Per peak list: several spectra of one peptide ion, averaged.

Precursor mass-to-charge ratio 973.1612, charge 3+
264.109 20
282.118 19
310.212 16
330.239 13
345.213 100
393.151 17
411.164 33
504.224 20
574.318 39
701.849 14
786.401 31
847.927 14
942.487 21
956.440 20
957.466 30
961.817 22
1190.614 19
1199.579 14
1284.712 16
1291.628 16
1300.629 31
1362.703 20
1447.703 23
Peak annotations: 345.213: y3 +PTK, 574.318: y6 +TGA, 786.401: y8 +PD, 957.466: y10 +GN, 1199.579: y12 +LE, 1300.629: y13 +T, 1447.703: y14 +F, 282.118: b3 +GHS, 411.164: b4 +E, 264.109: b3-H2O, 393.151: b4-H2O, 310.212: internal-PVL
Hits: {"GHSEKPVLLSVEGHFTLEGNPDTGAPTK": "probable, 90%"}
Modifications: none | Formula: C128H201N35O43 | Monoisotopic mass: 2916.4618 Da | Intensity explained: 66% | Protein's organism: Escherichia coli | Order taken from the database: G1-S3, K5-H14, L17-E18, G19-N20, P21-D22, T23-A25, P26-K28

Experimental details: The analysed material came from Escherichia coli. The method of fragmentation was HCD.